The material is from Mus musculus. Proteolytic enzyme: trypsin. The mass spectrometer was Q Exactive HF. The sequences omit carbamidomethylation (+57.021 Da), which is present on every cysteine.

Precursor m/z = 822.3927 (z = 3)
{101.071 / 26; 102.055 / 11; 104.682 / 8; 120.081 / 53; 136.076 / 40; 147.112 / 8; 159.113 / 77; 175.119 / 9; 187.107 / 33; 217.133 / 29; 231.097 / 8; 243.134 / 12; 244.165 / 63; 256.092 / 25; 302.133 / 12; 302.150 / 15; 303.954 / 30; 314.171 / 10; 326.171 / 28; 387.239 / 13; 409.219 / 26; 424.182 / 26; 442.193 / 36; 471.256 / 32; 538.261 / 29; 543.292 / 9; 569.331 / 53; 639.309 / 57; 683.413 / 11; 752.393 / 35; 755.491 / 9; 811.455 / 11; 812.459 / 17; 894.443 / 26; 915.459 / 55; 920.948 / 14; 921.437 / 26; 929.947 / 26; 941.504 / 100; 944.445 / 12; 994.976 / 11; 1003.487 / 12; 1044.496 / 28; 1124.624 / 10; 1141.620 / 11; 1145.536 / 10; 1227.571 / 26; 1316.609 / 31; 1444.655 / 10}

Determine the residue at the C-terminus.
Arginine (R)

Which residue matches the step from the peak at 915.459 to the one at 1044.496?
Subtraction gives 129.037, which matches the residue mass of glutamate (E) (129.043).

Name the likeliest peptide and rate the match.
SVDSAFPFGLQGNTEYLTEFSR [confident]

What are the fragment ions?
mz,ion
101.07,imm Q
102.06,imm E
120.08,imm F
136.08,imm Y
159.11,a2
175.12,y1
187.11,b2
231.10,TE internal
302.13,b3
302.15,PFG internal
409.22,y3
442.19,b5-H2O
538.26,y4
543.29,PFGLQ internal
639.31,y5
752.39,y6
915.46,y7
920.95,y16-H2O(2+)
921.44,y16-NH3(2+)
929.95,y16(2+)
994.98,y17-NH3(2+)
1003.49,y17(2+)
1044.50,y8
1145.54,y9
1316.61,y11
1444.66,y12
Another precursor seems to contribute: IREYFGQFGEIEAIELPIDPK (3+), giving y1 147.11, y2 244.17, y5 569.33, y7 811.46, b7 894.44, y10 1124.62, b10 1227.57